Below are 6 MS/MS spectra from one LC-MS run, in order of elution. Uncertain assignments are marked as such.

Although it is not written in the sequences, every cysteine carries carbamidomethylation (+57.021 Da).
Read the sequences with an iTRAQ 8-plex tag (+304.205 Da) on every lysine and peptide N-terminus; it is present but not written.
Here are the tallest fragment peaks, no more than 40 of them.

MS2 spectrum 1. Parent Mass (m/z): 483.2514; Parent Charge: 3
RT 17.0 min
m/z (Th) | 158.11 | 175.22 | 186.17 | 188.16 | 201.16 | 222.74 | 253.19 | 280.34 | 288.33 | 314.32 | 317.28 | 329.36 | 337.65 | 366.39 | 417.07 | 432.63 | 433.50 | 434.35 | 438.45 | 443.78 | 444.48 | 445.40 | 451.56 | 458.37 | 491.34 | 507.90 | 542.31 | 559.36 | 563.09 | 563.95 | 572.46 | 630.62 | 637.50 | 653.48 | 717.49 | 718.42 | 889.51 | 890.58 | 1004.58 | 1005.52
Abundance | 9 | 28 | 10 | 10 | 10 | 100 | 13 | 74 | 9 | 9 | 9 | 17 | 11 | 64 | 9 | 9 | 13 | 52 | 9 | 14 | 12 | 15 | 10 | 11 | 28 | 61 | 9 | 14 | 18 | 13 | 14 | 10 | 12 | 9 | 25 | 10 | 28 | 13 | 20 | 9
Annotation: 175.22 = y1; 444.48 = y3; 222.74 = y3^2+; 280.34 = y4^2+; 337.65 = y5^2+; 366.39 = y6^2+; 507.90 = y9^2+; 434.35 = b1; 491.34 = b2; 717.49 = b4; 889.51 = b6; 445.40 = b6^2+; 1004.58 = b7; 637.50 = b9^2+; 314.32 = y2-NH3; 559.36 = y4 or b8^2+; 718.42 = b4 M+1; 890.58 = b6 M+1; 1005.52 = b7 M+1
Peptide matches:
#1 EGPEGN(deam)DIRR	firm
Order not shown by the fragments: P3-E4, I8-R9

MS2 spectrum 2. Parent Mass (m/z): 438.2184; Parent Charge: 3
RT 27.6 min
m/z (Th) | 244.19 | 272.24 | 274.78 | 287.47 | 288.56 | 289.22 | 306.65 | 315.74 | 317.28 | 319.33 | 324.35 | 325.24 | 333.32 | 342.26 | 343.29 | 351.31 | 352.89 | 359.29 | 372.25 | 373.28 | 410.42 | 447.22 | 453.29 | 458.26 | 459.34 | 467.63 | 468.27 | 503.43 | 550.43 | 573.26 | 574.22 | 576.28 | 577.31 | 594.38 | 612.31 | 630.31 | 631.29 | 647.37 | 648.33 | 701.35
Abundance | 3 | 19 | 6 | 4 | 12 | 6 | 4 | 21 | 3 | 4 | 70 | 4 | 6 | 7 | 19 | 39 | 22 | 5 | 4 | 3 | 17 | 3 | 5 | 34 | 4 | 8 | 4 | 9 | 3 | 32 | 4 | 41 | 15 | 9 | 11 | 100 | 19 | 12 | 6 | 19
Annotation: 359.29 = y3; 244.19 = y5^2+; 647.37 = y6; 324.35 = y6^2+; 594.38 = b2; 342.26 = y3-NH3; 701.35 = y7-NH3; 576.28 = b2-H2O; 577.31 = b2-H2O M+1; 648.33 = y6 M+1
Peptide matches:
#1 ECACAGLAR selected as M+1	fair

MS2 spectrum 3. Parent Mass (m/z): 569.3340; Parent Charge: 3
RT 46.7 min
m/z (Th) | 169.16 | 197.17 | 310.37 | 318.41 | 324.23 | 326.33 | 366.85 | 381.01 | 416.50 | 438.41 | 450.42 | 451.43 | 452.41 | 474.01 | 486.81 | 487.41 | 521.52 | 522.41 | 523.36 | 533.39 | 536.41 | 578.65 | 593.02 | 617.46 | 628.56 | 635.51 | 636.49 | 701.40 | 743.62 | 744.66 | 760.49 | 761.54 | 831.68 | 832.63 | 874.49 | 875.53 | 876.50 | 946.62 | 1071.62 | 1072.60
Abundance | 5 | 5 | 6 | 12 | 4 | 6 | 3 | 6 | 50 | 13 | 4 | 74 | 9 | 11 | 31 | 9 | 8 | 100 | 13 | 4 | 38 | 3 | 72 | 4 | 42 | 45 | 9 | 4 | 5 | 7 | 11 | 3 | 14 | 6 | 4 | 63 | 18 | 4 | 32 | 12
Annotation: 451.43 = y1; 522.41 = y2; 635.51 = y3; 318.41 = y3^2+; 831.68 = y5; 416.50 = y5^2+; 946.62 = y6; 474.01 = y6^2+; 324.23 = b3^2+; 760.49 = b4; 875.53 = b5; 438.41 = b5^2+; 486.81 = b6^2+; 1071.62 = b7; 536.41 = b7^2+; 593.02 = b8^2+; 628.56 = b9^2+; 617.46 = y3-H2O; 521.52 = y7-H2O^2+; 452.41 = y1 M+1; 523.36 = y2 M+1; 636.49 = y3 M+1; 761.54 = b4 M+1; 832.63 = y5 M+1; 876.50 = b5 M+1; 1072.60 = b7 M+1
Peptide matches:
#1 DNP(ox)LDPVLAK	tentative

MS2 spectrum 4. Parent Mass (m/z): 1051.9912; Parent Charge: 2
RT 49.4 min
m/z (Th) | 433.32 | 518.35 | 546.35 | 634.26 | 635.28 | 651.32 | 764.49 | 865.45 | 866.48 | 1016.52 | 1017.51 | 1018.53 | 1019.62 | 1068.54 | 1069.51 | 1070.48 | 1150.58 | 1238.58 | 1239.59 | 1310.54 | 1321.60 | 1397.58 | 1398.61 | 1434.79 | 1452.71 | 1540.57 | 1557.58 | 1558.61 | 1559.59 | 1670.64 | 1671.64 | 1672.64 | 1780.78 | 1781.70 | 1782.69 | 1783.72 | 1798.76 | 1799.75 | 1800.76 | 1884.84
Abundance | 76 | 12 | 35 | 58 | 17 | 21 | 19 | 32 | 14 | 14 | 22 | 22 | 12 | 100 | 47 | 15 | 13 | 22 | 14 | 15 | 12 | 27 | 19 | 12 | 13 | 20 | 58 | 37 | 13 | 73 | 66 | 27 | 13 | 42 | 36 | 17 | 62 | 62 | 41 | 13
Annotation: 651.32 = y4; 764.49 = y5; 865.45 = y6; 1150.58 = y9; 1310.54 = y10; 1397.58 = y11; 1557.58 = y12; 1670.64 = y13; 433.32 = b1; 546.35 = b2; 1068.54 = b6; 1238.58 = b8; 1452.71 = b10; 634.26 = y4-NH3; 1017.51 = y8-H2O; 1018.53 = y8-NH3; 1540.57 = y12-NH3; 1321.60 = b9-H2O; 1434.79 = b10-H2O; 518.35 = a2; 635.28 = y4-NH3 M+1; 866.48 = y6 M+1; 1019.62 = y8-NH3 M+1; 1069.51 = b6 M+1; 1239.59 = b8 M+1; 1398.61 = y11 M+1; 1558.61 = y12 M+1; 1671.64 = y13 M+1
Peptide matches:
#1 QICSCDGLTIW(diox)EER	fair

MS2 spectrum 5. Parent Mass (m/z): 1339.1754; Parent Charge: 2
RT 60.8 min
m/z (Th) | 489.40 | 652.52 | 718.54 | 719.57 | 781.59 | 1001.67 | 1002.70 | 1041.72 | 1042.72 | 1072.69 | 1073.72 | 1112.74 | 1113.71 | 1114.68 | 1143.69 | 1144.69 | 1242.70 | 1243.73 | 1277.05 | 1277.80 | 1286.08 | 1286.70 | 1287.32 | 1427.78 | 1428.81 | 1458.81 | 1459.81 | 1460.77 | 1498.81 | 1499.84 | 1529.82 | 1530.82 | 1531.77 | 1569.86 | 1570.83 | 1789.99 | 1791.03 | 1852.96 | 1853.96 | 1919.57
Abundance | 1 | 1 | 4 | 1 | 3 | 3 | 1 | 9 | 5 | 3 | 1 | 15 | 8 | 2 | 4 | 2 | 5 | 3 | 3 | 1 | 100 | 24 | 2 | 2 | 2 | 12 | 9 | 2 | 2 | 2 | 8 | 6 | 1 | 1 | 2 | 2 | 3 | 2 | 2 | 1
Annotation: 718.54 = y12^2+; 489.40 = b2; 652.52 = b3; 781.59 = b4; 1001.67 = b6; 1072.69 = b7; 1143.69 = b8; 1242.70 = b9; 1458.81 = b11; 1529.82 = b12; 1002.70 = b6 M+1; 1073.72 = b7 M+1; 1144.69 = b8 M+1; 1243.73 = b9 M+1; 1459.81 = b11 M+1; 1530.82 = b12 M+1
Peptide matches:
#1 ALYEGYAAVTDAPP(ox)ECFLTLR	speculative
#2 ALYEGYAAVTDAP(ox)PECFLTLR	speculative

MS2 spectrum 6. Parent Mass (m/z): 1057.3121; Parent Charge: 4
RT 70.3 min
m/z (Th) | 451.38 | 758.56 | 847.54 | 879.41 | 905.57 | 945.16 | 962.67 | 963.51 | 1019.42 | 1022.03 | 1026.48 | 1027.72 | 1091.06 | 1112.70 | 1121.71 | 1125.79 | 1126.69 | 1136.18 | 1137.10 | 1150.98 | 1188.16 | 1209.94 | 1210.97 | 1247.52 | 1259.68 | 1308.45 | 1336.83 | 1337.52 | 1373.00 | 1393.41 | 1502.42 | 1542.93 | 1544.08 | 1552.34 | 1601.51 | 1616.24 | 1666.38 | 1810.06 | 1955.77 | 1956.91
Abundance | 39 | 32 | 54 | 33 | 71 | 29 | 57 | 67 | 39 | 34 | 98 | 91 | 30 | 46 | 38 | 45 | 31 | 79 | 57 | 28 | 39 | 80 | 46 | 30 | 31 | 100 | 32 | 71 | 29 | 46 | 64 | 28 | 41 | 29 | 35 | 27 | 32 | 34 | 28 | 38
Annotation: 451.38 = y1; 1026.48 = y5; 1125.79 = y6; 1136.18 = y14^2+; 1209.94 = y15^2+; 1150.98 = y24^3+; 847.54 = b6; 962.67 = b7; 1955.77 = b15; 1126.69 = y6 M+1; 1956.91 = b15 M+1
Peptide matches:
#1 AAESLADPTEYENLFPGLKEAFVVEEW(diox)VK	tentative

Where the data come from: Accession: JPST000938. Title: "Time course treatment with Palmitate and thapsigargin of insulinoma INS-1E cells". The sample originates from Rattus rattus. Experimental condition: material: INS-1E insulinoma cells; strain: INS-1E. The proteins were cleaved with trypsin. Data were collected with CID fragmentation on LTQ Orbitrap Velos. Fragments were measured at unit resolution, so match them within 0.5 m/z.